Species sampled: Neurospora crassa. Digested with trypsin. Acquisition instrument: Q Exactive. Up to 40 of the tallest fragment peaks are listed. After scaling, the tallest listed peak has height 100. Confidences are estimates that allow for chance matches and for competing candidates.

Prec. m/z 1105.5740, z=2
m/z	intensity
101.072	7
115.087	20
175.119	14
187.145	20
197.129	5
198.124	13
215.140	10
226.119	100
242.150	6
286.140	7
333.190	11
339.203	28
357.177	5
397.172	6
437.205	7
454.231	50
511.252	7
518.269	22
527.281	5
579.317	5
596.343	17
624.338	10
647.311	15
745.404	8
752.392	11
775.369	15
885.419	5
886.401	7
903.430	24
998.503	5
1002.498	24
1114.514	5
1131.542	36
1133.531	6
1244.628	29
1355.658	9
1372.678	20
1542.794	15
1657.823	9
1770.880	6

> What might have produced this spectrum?
TIPQLDGLQIEVQQEGQGTR
Probability correct: 99%

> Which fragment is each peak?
{"175.119": "y1", "333.190": "y3", "518.269": "y5", "647.311": "y6", "775.369": "y7", "903.430": "y8", "1002.498": "y9", "1131.542": "y10", "1244.628": "y11", "1372.678": "y12", "1542.794": "y14", "1657.823": "y15", "1770.880": "y16", "998.503": "y18(2+)", "215.140": "b2", "885.419": "y8-18", "886.401": "y8-17", "1114.514": "y10-17", "1355.658": "y12-17", "197.129": "b2-18", "187.145": "a2", "198.124": "internal PQ-28", "226.119": "internal PQ", "242.150": "internal QL", "286.140": "internal LDG", "339.203": "internal IPQ", "357.177": "internal QLD", "454.231": "internal PQLD", "511.252": "internal PQLDG", "624.338": "internal PQLDGL", "101.072": "imm Q"}

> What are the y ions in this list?
y1, y3, y5, y6, y7, y8, y9, y10, y11, y12, y14, y15, y16 and y18.

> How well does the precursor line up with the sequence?
Theoretical m/z 1105.5742; mass error -0.2 ppm.